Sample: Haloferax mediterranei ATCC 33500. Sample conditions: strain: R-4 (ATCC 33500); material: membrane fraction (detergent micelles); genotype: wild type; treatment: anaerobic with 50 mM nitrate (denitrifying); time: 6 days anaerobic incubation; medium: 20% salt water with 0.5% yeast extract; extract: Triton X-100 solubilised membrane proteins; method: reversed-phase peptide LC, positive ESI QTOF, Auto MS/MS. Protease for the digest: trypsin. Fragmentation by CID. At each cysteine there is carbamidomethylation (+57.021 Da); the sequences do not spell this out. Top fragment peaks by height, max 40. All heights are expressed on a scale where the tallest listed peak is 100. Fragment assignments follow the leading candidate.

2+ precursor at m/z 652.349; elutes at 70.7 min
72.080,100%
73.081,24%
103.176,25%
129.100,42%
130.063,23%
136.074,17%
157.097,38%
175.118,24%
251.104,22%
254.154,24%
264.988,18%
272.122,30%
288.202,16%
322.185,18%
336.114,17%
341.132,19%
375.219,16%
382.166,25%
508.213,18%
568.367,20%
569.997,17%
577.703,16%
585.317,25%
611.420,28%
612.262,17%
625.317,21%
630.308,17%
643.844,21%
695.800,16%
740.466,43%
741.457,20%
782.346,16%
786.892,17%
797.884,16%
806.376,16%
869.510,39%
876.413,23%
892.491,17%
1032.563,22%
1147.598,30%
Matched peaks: 72.080: immonium V, 740.466: y6, 129.100: a2, 869.510: y7, 157.097: b2, 272.122: b3, 1147.598: y9, 611.420: y5, 175.118: y1, 1032.563: y8, 643.844: prec-NH3++, 136.074: immonium Y, 288.202: y2
Best hit: GVDYEEPLILR
P(correct): 99%
Alternative assignments: -
Modified residues: none | Monoisotopic mass: 1302.6820 Da | Matched intensity: 46% | Bond coverage: 7 of 10 | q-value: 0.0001 | Protein match: GTP-binding protein (drg, I3R2Z2) | Protein positions: 304-314 | Protein's organism: Haloferax mediterranei | Precursor neutral mass: 1302.683 Da | Residues whose order the peaks leave open: G1-V2, P7-I9